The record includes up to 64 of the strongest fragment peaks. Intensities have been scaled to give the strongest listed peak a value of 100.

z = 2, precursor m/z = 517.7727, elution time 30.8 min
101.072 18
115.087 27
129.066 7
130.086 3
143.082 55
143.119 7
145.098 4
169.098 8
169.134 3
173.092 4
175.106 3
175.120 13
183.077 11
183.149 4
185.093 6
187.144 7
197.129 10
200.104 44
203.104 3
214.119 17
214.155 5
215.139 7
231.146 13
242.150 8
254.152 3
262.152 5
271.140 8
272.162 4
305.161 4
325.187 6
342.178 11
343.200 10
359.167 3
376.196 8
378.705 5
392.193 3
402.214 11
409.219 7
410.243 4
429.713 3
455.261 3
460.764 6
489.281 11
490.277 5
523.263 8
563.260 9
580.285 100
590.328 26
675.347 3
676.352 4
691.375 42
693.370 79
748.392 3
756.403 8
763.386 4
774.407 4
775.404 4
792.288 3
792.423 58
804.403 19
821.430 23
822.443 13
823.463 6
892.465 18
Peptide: AAAQIGNSFR (very high, 99%)
Modified residues: none | Formula: C44H71N15O14 | Monoisotopic mass: 1033.5305 Da | Precursor error: +0.3 ppm | Cleavages seen: 7 of 9 | Taxon: Homo sapiens | Neutral mass: 1033.531 Da | Cleavage: one end was not made by the enzyme
Fragment ions:
101.072 18 imm. Q
115.087 27 a2
129.066 7 unknown
130.086 3 unknown
143.082 55 b2
143.119 7 unknown
145.098 4 unknown
169.098 8 unknown
169.134 3 unknown
173.092 4 unknown
175.106 3 unknown
175.120 13 y1
183.077 11 unknown
183.149 4 unknown
185.093 6 unknown
187.144 7 unknown
197.129 10 unknown
200.104 44 int. AQ
203.104 3 unknown
214.119 17 b3
214.155 5 int. QI-CO
215.139 7 unknown
231.146 13 unknown
242.150 8 int. QI
254.152 3 unknown
262.152 5 unknown
271.140 8 int. AAQ
272.162 4 unknown
305.161 4 y2-NH3
325.187 6 unknown
342.178 11 b4
343.200 10 unknown
359.167 3 unknown
376.196 8 unknown
378.705 5 unknown
392.193 3 y3-NH3
402.214 11 y7-H2O++
409.219 7 y3
410.243 4 unknown
429.713 3 unknown
455.261 3 b5
460.764 6 unknown
489.281 11 unknown
490.277 5 unknown
523.263 8 y4
563.260 9 y5-NH3
580.285 100 y5
590.328 26 unknown
675.347 3 unknown
676.352 4 unknown
691.375 42 unknown
693.370 79 y6
748.392 3 unknown
756.403 8 unknown
763.386 4 unknown
774.407 4 unknown
775.404 4 unknown
792.288 3 unknown
792.423 58 unknown
804.403 19 y7-NH3
821.430 23 y7
822.443 13 unknown
823.463 6 unknown
892.465 18 y8

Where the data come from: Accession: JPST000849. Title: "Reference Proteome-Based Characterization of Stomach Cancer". The analysed material came from Homo sapiens. Recorded for this sample: strain: MKN-74; material: cells; health: stomach cancer; fraction: fraction 7. The protein sample was treated with trypsin for digestion. Run on Q Exactive, fragmented with HCD.